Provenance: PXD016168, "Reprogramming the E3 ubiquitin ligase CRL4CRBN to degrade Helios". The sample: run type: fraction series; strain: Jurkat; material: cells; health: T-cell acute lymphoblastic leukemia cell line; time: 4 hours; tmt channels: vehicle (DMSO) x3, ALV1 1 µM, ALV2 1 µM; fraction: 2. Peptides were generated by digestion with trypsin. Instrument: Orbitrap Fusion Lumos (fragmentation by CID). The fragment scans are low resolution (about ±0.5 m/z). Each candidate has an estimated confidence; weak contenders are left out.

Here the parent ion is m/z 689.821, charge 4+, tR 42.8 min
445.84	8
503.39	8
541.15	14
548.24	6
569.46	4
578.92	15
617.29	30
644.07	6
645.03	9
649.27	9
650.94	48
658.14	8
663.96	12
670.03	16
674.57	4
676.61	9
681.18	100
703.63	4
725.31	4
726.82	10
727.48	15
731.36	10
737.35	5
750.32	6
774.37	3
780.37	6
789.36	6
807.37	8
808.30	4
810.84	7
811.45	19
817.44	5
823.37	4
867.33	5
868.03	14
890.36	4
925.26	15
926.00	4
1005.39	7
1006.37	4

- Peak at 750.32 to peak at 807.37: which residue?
  Taking the difference yields 57.05, in agreement with glycine (G), residue mass 57.02.

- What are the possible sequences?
  [TMT6plex]-DNGEFSHHDLAPALDTGTTEEDR, very strong

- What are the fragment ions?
  541.15 (b13+++) | 548.24 (y4+) | 578.92 (b14+++) | 617.29 (b15+++ or a4+) | 649.27 (y5+) | 650.94 (b16+++) | 670.03 (b17+++) | 726.82 (b11++) | 750.32 (y6+) | 789.36 (y7-H2O+) | 807.37 (y7+) | 808.30 (y7+ M+1) | 810.84 (b13++) | 890.36 (y8-H2O+) | 925.26 (b15++) | 1005.39 (y9-H2O+)

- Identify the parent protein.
  Nuclear pore complex protein Nup107 (NUP107, P57740), residues 647 to 669.

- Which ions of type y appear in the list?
  y4, y5, y6 and y7.

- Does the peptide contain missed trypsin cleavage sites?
  Missed cleavages: none.